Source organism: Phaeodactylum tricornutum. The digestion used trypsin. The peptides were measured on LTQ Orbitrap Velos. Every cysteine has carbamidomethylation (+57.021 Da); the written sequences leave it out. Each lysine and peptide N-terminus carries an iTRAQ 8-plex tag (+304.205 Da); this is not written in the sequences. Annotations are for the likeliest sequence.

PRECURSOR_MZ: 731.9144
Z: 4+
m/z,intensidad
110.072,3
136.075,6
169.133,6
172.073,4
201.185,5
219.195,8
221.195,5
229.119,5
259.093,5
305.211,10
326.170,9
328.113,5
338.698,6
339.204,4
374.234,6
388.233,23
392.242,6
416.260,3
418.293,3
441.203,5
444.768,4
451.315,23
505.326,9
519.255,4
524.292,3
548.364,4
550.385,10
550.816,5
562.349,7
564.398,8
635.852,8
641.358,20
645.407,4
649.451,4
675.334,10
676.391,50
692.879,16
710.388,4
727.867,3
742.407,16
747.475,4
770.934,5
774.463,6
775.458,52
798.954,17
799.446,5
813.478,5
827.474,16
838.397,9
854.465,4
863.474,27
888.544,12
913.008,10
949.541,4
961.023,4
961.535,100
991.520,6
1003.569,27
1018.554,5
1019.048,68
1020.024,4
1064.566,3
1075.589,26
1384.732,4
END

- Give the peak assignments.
  * 136.075 = Imm-Y
* 172.073 = GN internal
* 229.119 = ID internal
* 305.211 = tag ion
* 326.170 = IDP internal
* 392.242 = b1
* 505.326 = b2
* 519.255 = y4
* 562.349 = b3
* 635.852 = y8^2
* 641.358 = y14^3
* 675.334 = y6
* 676.391 = b4
* 692.879 = y9^2
* 742.407 = y10^2
* 775.458 = b5
* 798.954 = y11^2
* 838.397 = y7
* 854.465 = y12-H2O^2
* 863.474 = y12^2
* 888.544 = b6
* 913.008 = y13^2
* 961.535 = y14^2
* 1003.569 = b7
* 1019.048 = y15^2
* 1075.589 = y16^2
* 1384.732 = y9

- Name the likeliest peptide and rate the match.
  SIGNVIDPVELVNKYGVDQTR (almost certain, 99%)